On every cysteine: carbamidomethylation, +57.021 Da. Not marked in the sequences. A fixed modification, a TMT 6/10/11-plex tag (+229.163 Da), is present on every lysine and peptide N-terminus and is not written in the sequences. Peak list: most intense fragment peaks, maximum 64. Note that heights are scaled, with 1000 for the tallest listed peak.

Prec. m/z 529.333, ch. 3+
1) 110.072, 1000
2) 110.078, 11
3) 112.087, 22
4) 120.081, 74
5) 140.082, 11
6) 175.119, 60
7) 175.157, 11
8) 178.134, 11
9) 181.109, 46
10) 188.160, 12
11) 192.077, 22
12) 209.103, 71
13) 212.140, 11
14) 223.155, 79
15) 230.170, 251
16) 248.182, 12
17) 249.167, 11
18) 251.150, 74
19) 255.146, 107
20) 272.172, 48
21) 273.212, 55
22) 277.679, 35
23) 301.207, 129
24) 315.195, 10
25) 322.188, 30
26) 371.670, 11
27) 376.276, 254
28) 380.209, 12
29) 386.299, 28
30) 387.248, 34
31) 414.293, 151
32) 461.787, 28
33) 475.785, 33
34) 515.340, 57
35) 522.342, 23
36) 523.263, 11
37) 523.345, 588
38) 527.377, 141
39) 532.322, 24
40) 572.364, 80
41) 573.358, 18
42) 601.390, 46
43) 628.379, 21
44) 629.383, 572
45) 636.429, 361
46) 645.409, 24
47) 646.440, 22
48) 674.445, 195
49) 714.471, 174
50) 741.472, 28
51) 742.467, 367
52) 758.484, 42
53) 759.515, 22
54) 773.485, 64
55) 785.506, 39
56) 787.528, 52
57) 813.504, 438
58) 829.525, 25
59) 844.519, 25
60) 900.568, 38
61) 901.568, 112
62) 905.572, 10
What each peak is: 110.072 imm. H; 120.081 imm. F; 181.109 AH-CO internal; 209.103 AH internal; 223.155 HL-CO internal; 230.170 whole tag; 251.150 HL internal; 273.212 a1; 301.207 b1; 322.188 IAH internal; 376.276 y1; 386.299 a2; 387.248 y4(2+); 414.293 b2; 475.785 b8(2+); 515.340 b3; 523.345 y2; 532.322 b9(2+); 572.364 b4; 601.390 a5; 629.383 b5; 636.429 y3; 714.471 a6; 742.467 b6; 773.485 y4; 785.506 a7; 813.504 b7; 844.519 y5
Best match: ALTGGIAHLFK [99%]
Elemental formula: C69[13C]8H126N16[15N]2O17
Matched intensity: 81%
Backbone bonds with an ion: 10 of 10
Source protein: Dihydrolipoyl dehydrogenase, mitochondrial (DLD, P09622)
Observed mass: 1584.977 Da
Looks chimeric with: ALLFIPR (2+), giving 175.119 y1; 272.172 y2; 527.377 b3; 645.409 y5; 674.445 b4; 787.528 b5

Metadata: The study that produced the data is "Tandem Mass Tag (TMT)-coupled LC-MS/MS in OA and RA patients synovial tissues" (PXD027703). The sample analysed here came from Homo sapiens. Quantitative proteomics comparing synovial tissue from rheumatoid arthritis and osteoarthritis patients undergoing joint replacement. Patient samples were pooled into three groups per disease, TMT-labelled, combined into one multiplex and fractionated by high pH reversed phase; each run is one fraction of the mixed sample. Digestion protease: trypsin. Note that the data were acquired on Q Exactive with HCD fragmentation.